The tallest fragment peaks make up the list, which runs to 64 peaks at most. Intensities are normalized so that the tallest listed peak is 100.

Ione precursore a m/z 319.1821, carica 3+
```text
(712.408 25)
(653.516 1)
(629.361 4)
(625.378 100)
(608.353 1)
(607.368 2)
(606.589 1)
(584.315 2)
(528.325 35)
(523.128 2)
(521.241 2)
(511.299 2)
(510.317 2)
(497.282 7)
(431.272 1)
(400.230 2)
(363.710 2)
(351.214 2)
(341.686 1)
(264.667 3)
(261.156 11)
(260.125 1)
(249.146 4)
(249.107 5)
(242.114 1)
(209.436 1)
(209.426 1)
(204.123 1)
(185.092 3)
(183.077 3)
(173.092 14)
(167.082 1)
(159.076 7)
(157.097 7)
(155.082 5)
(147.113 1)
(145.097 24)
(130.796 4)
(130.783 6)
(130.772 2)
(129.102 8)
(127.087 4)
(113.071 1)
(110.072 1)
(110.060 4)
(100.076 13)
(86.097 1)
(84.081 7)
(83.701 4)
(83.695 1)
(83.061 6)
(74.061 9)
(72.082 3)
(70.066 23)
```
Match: ATASPPRQK (prob. 0.99)
Molecular formula: C40H70N14O13; Monoisotopic mass: 954.5247 Da; Error: -0.2 ppm; Intensity explained: 73%; Bonds covered: 6 of 8; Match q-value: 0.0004; Protein match: Serine/arginine repetitive matrix protein 2 (SRRM2, Q9UQ35); Location: 1176-1184; Species: Homo sapiens
Fragment ions: 70.066: imm P; 74.061: y1++; 84.081: imm K-NH3; 129.102: y1-H2O+; 145.097: a2+; 147.113: y1+; 155.082: b2-H2O+; 157.097: SP-CO internal; 159.076: AS internal; 167.082: SP-H2O internal; 173.092: b2+; 185.092: SP internal; 242.114: TAS-H2O internal; 260.125: TAS internal; 264.667: y4++; 351.214: PPR internal; 431.272: y3+; 510.317: y4-H2O+; 511.299: y4-NH3+; 528.325: y4+; 608.353: y5-NH3+; 625.378: y5+; 712.408: y6+

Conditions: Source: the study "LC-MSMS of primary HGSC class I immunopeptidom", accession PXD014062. Sample organism: Homo sapiens. The sample: material: ovarian tumor tissue; clinical group: high-grade serous ovarian carcinoma; extract: MHC class I immunoprecipitated peptides (W6/32). Protease digestion: not performed. What were the spectra measured on? Q Exactive HF.